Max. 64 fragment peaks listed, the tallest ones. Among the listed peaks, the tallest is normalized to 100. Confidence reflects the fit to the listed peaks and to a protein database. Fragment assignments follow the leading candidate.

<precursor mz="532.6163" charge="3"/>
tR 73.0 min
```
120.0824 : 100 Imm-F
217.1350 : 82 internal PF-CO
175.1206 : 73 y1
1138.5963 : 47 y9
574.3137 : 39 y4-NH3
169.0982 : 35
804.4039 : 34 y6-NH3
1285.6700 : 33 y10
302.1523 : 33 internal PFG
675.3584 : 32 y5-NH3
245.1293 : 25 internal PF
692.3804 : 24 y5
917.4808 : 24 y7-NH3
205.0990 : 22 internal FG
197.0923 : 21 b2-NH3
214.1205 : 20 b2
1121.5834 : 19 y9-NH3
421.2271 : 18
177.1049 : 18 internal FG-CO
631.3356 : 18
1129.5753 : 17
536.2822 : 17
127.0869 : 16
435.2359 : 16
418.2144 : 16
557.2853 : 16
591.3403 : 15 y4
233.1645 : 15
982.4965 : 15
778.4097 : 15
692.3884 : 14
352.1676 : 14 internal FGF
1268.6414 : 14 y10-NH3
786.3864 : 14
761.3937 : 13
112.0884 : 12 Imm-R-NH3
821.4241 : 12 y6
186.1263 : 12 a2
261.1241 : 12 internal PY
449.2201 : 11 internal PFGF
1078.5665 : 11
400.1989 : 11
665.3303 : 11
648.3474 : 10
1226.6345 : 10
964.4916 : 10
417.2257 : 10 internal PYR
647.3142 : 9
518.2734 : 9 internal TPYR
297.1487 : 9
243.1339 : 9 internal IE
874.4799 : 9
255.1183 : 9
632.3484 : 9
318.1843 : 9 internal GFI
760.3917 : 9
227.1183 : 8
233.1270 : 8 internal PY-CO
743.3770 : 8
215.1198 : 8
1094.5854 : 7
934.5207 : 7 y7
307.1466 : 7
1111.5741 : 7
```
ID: VNPFGFIETPYRR 0.99
Mods: none
Matched intensity: 66%
Bond coverage: 8 of 12
Protein: DNA-directed RNA polymerase subunit beta (rpoB, Q8NT26)
Protein positions: 494-506
Organism: Corynebacterium glutamicum
Measured neutral mass: 1594.827 Da

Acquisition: This one is from Corynebacterium glutamicum ATCC 13032. The study examines how the soil bacterium Corynebacterium glutamicum adjusts its proteome to iron limitation during growth in glucose minimal medium. Wild-type cells were grown with regular (36 µM) or low (1 µM) iron in biological triplicates, with technical replicates, and harvested in late exponential phase. They were analysed by shotgun nanoLC-MS/MS and SWATH-MS quantification. Cells disrupted by bead beating; soluble proteins digested in solution with trypsin; ultrafiltered through a 10 kDa filter; nanoLC-MS/MS shotgun (DDA) and SWATH-MS on a TripleTOF 6600. Recorded for this sample: strain: ATCC 13032; genotype: wild type; material: cells; medium: glucose minimal medium; time: late exponential phase; treatment: regular iron; dose: 36 µM iron. Proteolysis: trypsin. The mass spectrometer was TripleTOF 6600.